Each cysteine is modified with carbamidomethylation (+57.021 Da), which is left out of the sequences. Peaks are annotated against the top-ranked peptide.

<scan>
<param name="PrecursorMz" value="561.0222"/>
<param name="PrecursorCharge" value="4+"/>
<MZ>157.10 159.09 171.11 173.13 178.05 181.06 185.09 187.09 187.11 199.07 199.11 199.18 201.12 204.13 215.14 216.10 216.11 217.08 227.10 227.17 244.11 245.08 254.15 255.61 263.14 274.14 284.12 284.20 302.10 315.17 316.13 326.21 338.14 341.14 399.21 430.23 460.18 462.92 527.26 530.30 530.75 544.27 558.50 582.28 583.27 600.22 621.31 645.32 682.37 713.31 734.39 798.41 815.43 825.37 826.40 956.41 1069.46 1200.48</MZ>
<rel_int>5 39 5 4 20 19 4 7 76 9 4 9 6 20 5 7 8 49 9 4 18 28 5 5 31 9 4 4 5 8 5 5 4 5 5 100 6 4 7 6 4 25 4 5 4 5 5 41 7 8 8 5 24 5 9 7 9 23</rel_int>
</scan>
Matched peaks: y2+ +GK (204.13), y4+ +PE (430.23), y5+ +N (544.27), y6+ +T (645.32), y8+ +GL (815.43), b2+ +DE (245.08), b3+ +G (302.10), b10+ (1200.48), y2-NH3+ (187.11), y3-H2O+ (315.17), y5-NH3+ (527.26), y8-NH3+ (798.41), y8-H2O++ (399.21), a2+ (217.08), LG internal (171.11), PE-CO internal (199.11), IL-CO internal (199.18), LT internal (215.14), TN internal (216.10), GW-CO internal (216.11), PE internal (227.10), IL internal (227.17), GW internal (244.11), PEG internal (284.12), ILG internal (284.20), AEH internal (338.14), NPE internal (341.14), imm(W) (159.09)
Proposed peptides:
  DEGWLAEHMMILGLTNPEGK	90%
Modifications: none | Formula: C98H153N25O31S2 | Theoretical neutral mass: 2240.0606 Da | Error: -0.4 ppm | Share of listed intensity explained: 70% | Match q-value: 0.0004 | Measured neutral mass: 2240.060 Da | Stretches of unproven order: D1-E2, W4-M10, G13-L14, P17-E18, G19-K20

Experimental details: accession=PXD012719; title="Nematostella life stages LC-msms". Taxon: Nematostella vectensis. Proteolysis: trypsin. Recorded on Q Exactive. The peak lists were processed by MaxQuant, which moves fragments of known charge to their 1+ m/z.